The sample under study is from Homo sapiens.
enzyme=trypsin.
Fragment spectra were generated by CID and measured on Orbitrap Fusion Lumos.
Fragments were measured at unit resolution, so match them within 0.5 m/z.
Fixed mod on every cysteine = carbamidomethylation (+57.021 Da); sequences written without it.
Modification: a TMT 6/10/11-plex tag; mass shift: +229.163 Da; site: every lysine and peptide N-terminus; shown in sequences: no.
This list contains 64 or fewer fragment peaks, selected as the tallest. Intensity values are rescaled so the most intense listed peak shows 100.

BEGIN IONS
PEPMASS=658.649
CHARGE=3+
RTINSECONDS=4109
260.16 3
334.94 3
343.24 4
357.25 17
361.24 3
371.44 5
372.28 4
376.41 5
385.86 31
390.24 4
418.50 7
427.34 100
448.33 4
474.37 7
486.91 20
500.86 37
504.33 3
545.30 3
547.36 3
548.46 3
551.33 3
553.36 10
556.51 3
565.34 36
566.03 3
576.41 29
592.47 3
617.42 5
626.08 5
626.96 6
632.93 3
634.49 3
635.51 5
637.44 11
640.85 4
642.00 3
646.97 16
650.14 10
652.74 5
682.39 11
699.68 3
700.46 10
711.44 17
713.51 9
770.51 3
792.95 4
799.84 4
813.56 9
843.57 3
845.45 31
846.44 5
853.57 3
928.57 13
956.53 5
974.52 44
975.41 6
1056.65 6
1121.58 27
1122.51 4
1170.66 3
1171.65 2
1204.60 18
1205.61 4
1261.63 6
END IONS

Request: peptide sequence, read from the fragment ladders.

Precursor at m/z 658.649 and 3+, hence neutral mass 1972.925 Da.

y series, read from the C-terminus, starting from water plus a proton (19.018):
y ion 390.24: +371.22 = a gap of unknown composition
y ion 553.36: +163.12 = Y
y ion 682.39: +129.03 = E
y ion 845.45: +163.06 = Y
y ion 974.52: +129.07 = E
y ion 1121.58: +147.06 = F
y ion 1204.60: +83.02 = a gap of unknown composition
y ion 1261.63: +57.03 = G
MH+ minus the last y ion: 712.30 = a gap of unknown composition

b-ion series, N-terminus onward, starting at 1.007 (a proton):
b2 448.33: +447.32 = a gap consistent with A + F, or A + M(+15.99), or M + S, after taking off the terminal +229.16
b3 576.41: +128.08 = Q
b4 713.51: +137.10 = H
b5 770.51: +57.00 = G
b ion 853.57: +83.06 = a gap of unknown composition

Partial sequence: (447.32 Da)QHG(83.06 Da)FEYEY(371.22 Da).

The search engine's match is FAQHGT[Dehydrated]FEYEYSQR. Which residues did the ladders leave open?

Gap 447.32 -> [TMT6plex]-FA (447.268)
Gap 83.06 -> T[Dehydrated] (83.037)
Gap 371.22 -> SQR (371.192)
Its calculated mass is 1972.927 Da, and the precursor gives 1972.925.

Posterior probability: 90%
Fragment ions: 427.34 is b6++, 974.52 is y7, 500.86 is b7++, 565.34 is b8++, 845.45 is y6, 385.86 is b5++, 576.41 is b3, 1121.58 is y8, 1204.60 is y9, 357.25 is b4++, 711.44 is b10++, 646.97 is b9++, 682.39 is y5, 553.36 is y4, 713.51 is b4, 975.41 is y7 isotope, 1261.63 is y10, 846.44 is y6 isotope, 956.53 is y7-H2O, 448.33 is b2, 792.95 is b11++, 390.24 is y3, 1122.51 is y8 isotope, 1205.61 is y9 isotope, 548.46 is a3, 770.51 is b5, 853.57 is b6